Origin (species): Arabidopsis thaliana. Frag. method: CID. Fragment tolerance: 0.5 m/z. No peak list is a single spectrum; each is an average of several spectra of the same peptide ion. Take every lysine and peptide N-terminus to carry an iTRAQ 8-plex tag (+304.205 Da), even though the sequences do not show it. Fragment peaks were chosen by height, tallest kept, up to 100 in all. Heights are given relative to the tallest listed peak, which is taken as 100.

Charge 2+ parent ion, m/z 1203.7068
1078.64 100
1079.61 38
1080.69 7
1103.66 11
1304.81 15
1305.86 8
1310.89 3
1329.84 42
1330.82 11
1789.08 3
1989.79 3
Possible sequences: {"LTVEQNIIIPNVETSK": "low, 60%"}
Peak labels: 1078.64 (y7+), 1079.61 (y7+ isotope), 1304.81 (y9+), 1305.86 (y9+ isotope), 1310.89 (b9-H2O+), 1789.08 (y13+)